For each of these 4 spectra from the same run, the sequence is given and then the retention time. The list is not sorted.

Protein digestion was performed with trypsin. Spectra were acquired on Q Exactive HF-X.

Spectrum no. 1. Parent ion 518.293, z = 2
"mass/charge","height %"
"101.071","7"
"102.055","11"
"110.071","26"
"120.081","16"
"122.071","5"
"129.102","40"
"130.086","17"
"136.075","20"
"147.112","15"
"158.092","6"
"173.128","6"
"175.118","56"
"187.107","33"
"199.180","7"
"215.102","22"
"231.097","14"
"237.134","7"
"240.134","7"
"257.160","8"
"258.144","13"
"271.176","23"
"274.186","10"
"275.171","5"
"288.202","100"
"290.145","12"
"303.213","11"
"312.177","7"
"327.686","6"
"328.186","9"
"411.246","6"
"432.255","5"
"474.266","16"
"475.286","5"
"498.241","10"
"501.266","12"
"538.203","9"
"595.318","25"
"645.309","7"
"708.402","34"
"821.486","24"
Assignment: DVILYEKR
Chance of being right: 0.99
Ions assigned: 175.12 (y1), 708.40 (y5), 187.11 (a2), 595.32 (y4), 821.49 (y6), 215.10 (b2), 136.08 (imm Y), 102.06 (imm E), 303.21 (y2), 328.19 (b3), 158.09 (y1-NH3), 411.25 (y6 2+), 432.26 (y3)
Elution time: 21.6 minutes

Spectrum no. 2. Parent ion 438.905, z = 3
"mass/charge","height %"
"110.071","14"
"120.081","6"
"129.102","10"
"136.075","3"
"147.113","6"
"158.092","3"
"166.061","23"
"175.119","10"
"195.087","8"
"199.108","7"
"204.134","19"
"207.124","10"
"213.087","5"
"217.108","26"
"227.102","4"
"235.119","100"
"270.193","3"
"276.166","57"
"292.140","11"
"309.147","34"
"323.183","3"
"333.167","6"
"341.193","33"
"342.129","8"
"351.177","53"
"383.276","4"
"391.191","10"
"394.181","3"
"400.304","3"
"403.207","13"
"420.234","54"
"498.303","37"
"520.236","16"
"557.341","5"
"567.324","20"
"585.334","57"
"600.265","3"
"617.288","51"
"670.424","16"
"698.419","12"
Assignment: RLLDSLPEDTR
Chance of being right: 0.99
Ions assigned: 276.17 (y2), 585.33 (b5), 617.29 (y5), 498.30 (b4), 309.15 (y5 2+), 567.32 (b5-H2O), 670.42 (a6), 520.24 (y4), 698.42 (b6), 175.12 (y1), 391.19 (y3), 342.13 (internal PED), 199.11 (internal PE-CO), 557.34 (a5), 383.28 (b3), 227.10 (internal PE), 158.09 (y1-NH3), 600.27 (y5-NH3), 270.19 (b2)
Elution time: 27.5 minutes

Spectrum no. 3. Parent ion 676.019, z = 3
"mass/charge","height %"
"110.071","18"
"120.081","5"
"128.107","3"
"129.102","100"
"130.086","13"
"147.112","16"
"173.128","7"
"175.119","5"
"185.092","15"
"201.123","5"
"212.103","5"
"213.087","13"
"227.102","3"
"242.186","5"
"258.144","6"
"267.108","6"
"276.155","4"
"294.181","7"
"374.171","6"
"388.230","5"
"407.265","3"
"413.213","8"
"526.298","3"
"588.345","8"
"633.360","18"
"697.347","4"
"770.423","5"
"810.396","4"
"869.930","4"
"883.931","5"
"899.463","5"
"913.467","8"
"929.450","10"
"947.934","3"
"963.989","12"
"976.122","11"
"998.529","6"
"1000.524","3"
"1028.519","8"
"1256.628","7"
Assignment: VTEARPGSMVVEHPEFLK
Chance of being right: 0.99
Ions assigned: 129.10 (y1-H2O), 110.07 (imm H), 633.36 (y5), 147.11 (y1), 130.09 (y1-NH3), 963.99 (y17 2+), 929.45 (b9), 913.47 (y16 2+), 1028.52 (b10), 173.13 (a2), 1256.63 (b12), 374.17 (internal PEF), 267.11 (internal EH), 998.53 (y8), 899.46 (y7), 201.12 (b2), 770.42 (y6), 242.19 (y2-H2O), 120.08 (imm F), 883.93 (b16 2+), 810.40 (b15 2+), 697.35 (b13 2+), 407.27 (y3), 1000.52 (a10), 227.10 (internal PE)
Elution time: 30.9 minutes

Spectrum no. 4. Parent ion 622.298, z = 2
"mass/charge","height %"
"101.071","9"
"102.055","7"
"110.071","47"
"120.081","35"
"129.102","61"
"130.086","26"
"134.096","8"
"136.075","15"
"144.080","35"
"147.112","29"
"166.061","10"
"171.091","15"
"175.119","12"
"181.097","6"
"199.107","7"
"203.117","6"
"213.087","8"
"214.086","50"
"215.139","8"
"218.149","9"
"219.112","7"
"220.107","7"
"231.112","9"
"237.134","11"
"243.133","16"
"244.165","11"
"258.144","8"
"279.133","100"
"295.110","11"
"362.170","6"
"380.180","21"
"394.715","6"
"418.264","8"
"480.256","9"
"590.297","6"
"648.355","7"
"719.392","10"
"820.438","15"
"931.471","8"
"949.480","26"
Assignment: FM[Oxidation]ETATESLAK
Chance of being right: 0.99
Ions assigned: 129.10 (y1-H2O), 120.08 (imm F), 147.11 (y1), 949.48 (y9), 130.09 (y1-NH3), 820.44 (y8), 295.11 (b2), 719.39 (y7), 231.11 (b2-CH4SO), 218.15 (y2), 418.26 (y4), 931.47 (y9-H2O), 102.06 (imm E), 648.36 (y6), 590.30 (precursor-CH4SO 2+)
Elution time: 28.3 minutes